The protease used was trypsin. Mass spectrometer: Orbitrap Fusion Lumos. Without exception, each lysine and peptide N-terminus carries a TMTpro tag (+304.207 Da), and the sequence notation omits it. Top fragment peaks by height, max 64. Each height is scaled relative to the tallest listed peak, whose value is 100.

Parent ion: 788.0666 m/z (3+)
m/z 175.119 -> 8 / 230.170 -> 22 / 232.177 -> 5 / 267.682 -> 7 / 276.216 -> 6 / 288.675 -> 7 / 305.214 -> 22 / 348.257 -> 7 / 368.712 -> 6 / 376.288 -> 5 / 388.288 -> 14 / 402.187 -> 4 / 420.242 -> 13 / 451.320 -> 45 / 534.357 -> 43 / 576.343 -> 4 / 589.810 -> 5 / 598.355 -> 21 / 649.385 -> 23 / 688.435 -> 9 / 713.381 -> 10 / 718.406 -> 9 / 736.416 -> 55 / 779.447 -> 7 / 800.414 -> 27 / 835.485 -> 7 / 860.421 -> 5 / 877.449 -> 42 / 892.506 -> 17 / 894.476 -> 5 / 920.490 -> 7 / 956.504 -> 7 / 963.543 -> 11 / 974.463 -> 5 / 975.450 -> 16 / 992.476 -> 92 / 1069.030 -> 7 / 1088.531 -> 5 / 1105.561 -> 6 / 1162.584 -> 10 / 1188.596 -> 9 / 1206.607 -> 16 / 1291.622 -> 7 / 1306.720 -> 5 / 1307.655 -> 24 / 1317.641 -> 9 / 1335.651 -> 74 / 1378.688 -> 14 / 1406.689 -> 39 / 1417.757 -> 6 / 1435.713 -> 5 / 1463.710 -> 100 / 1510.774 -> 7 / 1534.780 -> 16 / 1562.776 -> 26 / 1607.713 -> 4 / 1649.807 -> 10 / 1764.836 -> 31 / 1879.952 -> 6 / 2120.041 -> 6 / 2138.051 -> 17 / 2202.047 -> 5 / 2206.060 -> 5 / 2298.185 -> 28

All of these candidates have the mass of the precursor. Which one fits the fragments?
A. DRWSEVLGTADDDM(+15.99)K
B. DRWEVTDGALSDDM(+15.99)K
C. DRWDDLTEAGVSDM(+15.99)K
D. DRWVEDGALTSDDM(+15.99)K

The answer is C, DRWDDLTEAGVSDM(+15.99)K.

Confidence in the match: 0.99
Peak assignments:
- 451.32: y1
- 598.36: y2
- 713.38: y3
- 800.41: y4
- 956.50: y6
- 420.24: b1
- 576.34: b2
- 288.68: b2²⁺
- 877.45: b4
- 992.48: b5
- 1105.56: b6
- 1206.61: b7
- 1335.65: b8
- 1406.69: b9
- 1463.71: b10
- 1562.78: b11
- 1649.81: b12
- 1764.84: b13
- 534.36: y2-CH4SO
- 649.39: y3-CH4SO
- 736.42: y4-CH4SO
- 835.49: y5-CH4SO
- 892.51: y6-CH4SO
- 963.54: y7-CH4SO
- 1306.72: y10-CH4SO
- 860.42: b4-NH3
- 974.46: b5-H2O
- 975.45: b5-NH3
- 1088.53: b6-NH3
- 1188.60: b7-H2O
- 1317.64: b8-H2O
- 1307.66: a8
- 1378.69: a9
- 1435.71: a10
- 1534.78: a11
- 305.21: cleaved tag